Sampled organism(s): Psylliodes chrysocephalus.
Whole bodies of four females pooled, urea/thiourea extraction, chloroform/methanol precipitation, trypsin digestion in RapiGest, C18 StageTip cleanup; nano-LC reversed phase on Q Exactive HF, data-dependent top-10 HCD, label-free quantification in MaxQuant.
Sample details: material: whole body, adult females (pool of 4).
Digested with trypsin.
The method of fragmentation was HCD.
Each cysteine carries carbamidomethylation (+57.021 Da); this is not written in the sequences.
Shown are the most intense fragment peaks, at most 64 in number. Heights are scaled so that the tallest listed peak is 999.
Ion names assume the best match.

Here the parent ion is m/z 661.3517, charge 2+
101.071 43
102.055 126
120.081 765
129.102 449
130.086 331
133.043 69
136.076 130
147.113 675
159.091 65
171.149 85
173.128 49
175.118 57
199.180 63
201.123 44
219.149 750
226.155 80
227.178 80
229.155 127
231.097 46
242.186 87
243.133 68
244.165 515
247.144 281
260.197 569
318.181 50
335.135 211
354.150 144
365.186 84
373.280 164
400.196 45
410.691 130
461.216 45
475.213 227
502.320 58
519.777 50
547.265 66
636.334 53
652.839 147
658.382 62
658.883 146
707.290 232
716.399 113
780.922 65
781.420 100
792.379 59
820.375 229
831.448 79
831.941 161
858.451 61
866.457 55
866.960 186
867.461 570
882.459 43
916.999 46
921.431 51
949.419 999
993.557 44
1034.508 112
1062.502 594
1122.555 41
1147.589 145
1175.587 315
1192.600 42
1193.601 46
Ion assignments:
mz,ion
102.055,imm. E
120.081,imm. F
129.102,y1-H2O
130.086,y1-NH3
133.043,imm. C(cam)
147.113,y1
242.186,y2-H2O
243.133,int IE
260.197,y2
354.150,b5++
373.280,y3
400.196,b3
410.691,b6++
475.213,b7++
502.320,y4
547.265,b4
652.839,precursor-NH3++
707.290,b5
792.379,a6
820.375,b6
949.419,b7
1034.508,a8
1062.502,b8
1147.589,y9-H2O
1175.587,b9
Best candidate: RNEFCIEILK (confidence 99%)
Calculated monoisotopic mass: 1320.6860 Da | Precursor mass error: +2.1 ppm | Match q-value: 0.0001 | Neutral mass: 1320.689 Da | Order taken from the database: R1-E3